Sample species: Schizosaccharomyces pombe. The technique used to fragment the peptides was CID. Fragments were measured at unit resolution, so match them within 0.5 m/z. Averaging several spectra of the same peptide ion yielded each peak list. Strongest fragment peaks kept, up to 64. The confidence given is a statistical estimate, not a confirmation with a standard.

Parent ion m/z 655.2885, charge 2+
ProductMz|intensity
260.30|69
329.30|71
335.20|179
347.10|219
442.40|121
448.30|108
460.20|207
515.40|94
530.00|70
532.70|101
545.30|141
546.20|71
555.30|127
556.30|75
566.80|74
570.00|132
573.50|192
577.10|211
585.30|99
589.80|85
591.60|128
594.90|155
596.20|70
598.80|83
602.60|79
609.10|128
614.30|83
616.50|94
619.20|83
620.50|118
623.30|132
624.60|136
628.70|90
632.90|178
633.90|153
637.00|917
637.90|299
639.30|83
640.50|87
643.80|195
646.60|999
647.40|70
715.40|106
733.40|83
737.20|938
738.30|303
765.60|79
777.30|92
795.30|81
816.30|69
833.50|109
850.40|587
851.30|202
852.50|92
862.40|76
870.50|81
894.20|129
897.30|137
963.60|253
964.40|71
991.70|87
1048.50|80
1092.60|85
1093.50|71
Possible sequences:
#1 C[+57.0215]GELIC[+57.0215]EIC[+57.0215]R, probability 99%
Modifications: carbamidomethylation on C1, carbamidomethylation on C6 and carbamidomethylation on C9 | Calculated mass: 1308.5625 Da | Bonds covered: 7 of 9 | Protein: Methylthioribulose-1-phosphate dehydratase (mde1, Q9HE08)
Fragment ions: b3-H2O = 329.30, y2 = 335.20, b3 = 347.10, y3 = 448.30, b4 = 460.20, b5-H2O = 555.30, y4 = 577.10, precursor-H2O(2+) = 646.60, b6-H2O = 715.40, b6 = 733.40, y5 = 737.20, y5 isotope = 738.30, y6 = 850.40, y6 isotope = 851.30, b7 = 862.40, y7 = 963.60, y7 isotope = 964.40, y8 = 1092.60, y8 isotope = 1093.50